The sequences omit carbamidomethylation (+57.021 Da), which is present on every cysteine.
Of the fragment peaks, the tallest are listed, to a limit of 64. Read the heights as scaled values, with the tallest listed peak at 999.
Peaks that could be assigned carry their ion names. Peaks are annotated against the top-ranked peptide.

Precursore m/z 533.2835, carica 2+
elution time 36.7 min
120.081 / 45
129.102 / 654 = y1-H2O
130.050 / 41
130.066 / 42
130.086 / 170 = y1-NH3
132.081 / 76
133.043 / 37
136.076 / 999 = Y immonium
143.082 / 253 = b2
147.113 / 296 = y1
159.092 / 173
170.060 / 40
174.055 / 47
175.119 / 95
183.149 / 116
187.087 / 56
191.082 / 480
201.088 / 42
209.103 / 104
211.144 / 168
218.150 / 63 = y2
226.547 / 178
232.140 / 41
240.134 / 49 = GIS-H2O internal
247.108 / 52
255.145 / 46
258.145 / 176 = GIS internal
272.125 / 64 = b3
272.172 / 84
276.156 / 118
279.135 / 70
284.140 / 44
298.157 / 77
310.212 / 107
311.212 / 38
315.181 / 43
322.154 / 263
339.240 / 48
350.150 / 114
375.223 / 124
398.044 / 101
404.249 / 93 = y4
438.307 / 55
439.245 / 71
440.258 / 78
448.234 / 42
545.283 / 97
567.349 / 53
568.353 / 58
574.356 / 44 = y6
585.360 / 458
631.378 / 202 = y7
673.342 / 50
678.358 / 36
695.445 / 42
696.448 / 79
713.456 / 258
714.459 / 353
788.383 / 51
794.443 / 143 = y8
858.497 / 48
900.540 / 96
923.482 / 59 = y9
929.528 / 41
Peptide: AAEYGGISVAK
Probability: 99%
Chemical formula: C47H76N12O16; Calculated monoisotopic mass: 1064.5502 Da; Backbone bonds with an ion: 7 of 10; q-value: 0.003; From protein: ABC transporter permease (CBS1_08015, A0ABX5QVH9); Location: 225-235; Taxon: Fervidobacterium changbaicum; Observed mass: 1064.552 Da; Cleavage: one end was not made by the enzyme; Order not shown by the fragments: G6-I7, S8-V9

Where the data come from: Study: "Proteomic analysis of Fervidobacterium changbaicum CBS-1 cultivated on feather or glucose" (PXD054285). The sample is from Fervidobacterium changbaicum. Sample conditions: strain: CBS-1; genome: CP026721. For digestion, trypsin was used. Mass spectrometer used: Orbitrap Exploris 480.